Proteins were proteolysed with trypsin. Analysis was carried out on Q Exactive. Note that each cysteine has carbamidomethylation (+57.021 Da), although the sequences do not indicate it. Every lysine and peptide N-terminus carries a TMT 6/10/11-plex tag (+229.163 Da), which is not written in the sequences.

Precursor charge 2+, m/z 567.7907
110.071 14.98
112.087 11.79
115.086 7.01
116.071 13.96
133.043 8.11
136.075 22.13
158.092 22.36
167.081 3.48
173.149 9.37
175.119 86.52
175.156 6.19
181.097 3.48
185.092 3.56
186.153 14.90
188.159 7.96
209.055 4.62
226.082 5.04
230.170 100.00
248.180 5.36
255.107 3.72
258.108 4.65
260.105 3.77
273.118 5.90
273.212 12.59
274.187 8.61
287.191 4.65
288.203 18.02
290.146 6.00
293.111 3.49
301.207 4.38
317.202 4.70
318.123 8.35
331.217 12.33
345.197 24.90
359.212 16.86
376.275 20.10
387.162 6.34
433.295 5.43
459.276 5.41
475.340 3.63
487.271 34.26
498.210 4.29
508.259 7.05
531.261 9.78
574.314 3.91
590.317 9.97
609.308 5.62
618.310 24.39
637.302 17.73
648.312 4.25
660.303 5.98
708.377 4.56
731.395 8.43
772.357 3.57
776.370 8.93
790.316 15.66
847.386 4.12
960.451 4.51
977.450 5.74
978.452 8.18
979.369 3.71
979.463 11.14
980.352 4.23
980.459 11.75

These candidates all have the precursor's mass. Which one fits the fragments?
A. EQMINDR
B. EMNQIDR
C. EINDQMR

Option A: EQMINDR. Matches among the b and y ions: 8 for A, 5 for B and 4 for C.

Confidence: 99%
Identified fragments: y1 (175.119) | y2 (290.146) | y5 (648.312) | y6 (776.370) | b1 (359.212) | b2 (487.271) | b3 (618.310) | b4 (731.395) | y1-NH3 (158.092) | y2-NH3 (273.118) | y3-NH3 (387.162) | a1 (331.217) | a2 (459.276) | a3 (590.317) | imm(R-NH3) (112.087) | whole tag (230.170)